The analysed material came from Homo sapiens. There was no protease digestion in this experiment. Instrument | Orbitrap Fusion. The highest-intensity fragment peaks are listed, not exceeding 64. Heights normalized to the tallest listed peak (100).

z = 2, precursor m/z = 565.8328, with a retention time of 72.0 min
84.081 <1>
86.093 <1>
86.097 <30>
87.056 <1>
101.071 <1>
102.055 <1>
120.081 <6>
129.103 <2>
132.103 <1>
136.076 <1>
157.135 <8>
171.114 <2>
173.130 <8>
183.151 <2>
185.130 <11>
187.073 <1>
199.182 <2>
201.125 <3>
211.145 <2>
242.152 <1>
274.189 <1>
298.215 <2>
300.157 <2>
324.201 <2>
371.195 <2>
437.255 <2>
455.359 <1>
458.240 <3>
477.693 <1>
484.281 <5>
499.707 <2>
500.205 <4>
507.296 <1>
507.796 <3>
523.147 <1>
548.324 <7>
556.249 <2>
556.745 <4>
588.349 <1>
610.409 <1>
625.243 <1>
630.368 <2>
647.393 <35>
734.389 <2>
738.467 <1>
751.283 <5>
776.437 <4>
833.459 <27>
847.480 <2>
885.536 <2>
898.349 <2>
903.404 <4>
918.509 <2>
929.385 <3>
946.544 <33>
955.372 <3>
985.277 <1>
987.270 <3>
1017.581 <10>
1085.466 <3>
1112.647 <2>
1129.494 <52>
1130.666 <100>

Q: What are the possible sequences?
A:
* IALGEPLYRV, 99%

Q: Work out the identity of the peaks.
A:
274.189	y2
437.255	y3
647.393	y5
324.201	y5²⁺
776.437	y6
833.459	y7
946.544	y8
1017.581	y9
185.130	b2
298.215	b3
484.281	b5
507.296	b9²⁺
630.368	y5-NH3
157.135	a2
1130.666	precursor
171.114	LG internal
183.151	PL-CO internal
187.073	GE internal
211.145	PL internal
242.152	ALG internal
300.157	LGE internal
371.195	ALGE internal
86.097	L/I immonium
102.055	E immonium
136.076	Y immonium

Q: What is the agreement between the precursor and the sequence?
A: Calculated m/z: 565.8320; error: +1.3 ppm.

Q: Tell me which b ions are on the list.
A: b2, b3, b5 and b9.

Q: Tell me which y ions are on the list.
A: y2, y3, y5, y6, y7, y8 and y9.